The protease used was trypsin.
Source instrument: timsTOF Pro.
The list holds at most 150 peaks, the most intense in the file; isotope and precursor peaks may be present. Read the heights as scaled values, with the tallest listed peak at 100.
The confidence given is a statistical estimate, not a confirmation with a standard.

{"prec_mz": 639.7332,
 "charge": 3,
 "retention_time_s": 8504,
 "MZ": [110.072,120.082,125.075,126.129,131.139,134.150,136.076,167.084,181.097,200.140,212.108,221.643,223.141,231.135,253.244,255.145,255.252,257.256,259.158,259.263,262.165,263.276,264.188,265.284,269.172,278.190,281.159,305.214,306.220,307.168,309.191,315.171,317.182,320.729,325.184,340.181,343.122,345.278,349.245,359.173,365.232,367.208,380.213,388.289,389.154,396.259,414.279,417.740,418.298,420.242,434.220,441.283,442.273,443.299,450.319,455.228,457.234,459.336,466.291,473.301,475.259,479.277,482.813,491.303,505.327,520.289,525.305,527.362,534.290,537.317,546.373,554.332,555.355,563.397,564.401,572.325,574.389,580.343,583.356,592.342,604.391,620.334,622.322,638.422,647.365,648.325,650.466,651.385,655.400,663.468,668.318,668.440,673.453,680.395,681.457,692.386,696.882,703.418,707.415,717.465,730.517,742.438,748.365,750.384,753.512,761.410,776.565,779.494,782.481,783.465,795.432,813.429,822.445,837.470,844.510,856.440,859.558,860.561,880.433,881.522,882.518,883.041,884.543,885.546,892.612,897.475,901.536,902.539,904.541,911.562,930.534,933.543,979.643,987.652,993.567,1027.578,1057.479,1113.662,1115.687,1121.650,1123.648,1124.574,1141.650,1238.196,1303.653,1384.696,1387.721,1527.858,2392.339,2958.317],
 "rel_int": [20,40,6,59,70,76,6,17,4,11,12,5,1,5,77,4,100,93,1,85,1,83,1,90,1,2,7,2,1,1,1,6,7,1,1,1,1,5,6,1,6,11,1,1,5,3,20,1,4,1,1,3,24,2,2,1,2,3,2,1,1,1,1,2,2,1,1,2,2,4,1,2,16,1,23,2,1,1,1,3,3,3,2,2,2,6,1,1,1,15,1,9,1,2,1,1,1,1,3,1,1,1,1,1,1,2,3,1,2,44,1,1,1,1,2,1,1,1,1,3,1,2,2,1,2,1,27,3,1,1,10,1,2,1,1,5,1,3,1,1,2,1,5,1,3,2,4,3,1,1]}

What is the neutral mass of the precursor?
1916.178 Da = 3 × (m/z − 1.00728).

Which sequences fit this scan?
[TMTpro]-HLLDFPNIVIK[TMTpro]
Certainty: 99%

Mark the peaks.
564.401 y2, 663.468 y3, 776.565 y4, 987.652 y6, 442.273 b1, 221.643 b1^2+, 555.355 b2, 668.440 b3, 783.465 b4, 930.534 b5, 1027.578 b6, 269.172 b2-H2O^2+, 414.279 a1, 527.362 a2, 902.539 a5, 325.184 internal PNI, 359.173 internal FPN, 110.072 imm(H), 120.082 imm(F), 305.214 tag ion, 126.129 reporter ion, 131.139 reporter ion, 134.150 reporter ion, 306.220 tag ion M+1

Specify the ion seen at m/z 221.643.
m/z 221.643: b1^2+, the first residue (H), charge 2+.

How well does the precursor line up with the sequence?
The m/z calculates to 639.7321, so the error is +1.7 ppm.

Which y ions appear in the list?
y2, y3, y4 and y6.

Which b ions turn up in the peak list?
b1, b2, b3, b4, b5 and b6.